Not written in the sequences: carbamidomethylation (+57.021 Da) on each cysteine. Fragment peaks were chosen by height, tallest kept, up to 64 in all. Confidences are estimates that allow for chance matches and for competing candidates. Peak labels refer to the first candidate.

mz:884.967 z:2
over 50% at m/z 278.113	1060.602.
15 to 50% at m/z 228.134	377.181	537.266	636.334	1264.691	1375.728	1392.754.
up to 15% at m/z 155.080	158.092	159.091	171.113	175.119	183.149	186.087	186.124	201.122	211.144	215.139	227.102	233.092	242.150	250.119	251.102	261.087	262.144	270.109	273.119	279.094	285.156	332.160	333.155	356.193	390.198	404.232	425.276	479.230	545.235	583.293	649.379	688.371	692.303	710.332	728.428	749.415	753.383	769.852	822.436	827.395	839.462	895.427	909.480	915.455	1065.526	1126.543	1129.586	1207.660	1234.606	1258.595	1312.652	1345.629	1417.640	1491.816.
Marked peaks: 278.113 b(2); 1060.602 y(10); 1264.691 y(12); 537.266 y(5); 377.181 b(3); 636.334 y(6); 1392.754 y(13); 1375.728 y(13)-17; 228.134 internal VQ; 749.415 y(7); 692.303 b(6)-17; 1207.660 y(11); 545.235 b(5)-17; 425.276 internal PTIL; 285.156 internal VQG; 261.087 b(2)-17; 1491.816 y(14); 390.198 y(4); 250.119 a(2); 215.139 internal TI; 158.092 internal QG-28; 333.155 internal QGF; 186.087 internal QG; 688.371 y(13)-17^2
First choice: YNVQGFPTILVFGADK
Match confidence: very high
Matched intensity: 61%
Bonds covered: 9 of 15
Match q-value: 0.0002

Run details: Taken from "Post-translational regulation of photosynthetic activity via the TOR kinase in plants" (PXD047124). The sample derives from Nicotiana benthamiana. Sample conditions: material: leaf; treatment: biotin labelling; time: 30 min; extract: streptavidin enrichment of biotinylated proteins. Peptides were produced with trypsin as the protease. Acquisition: HCD on Q Exactive.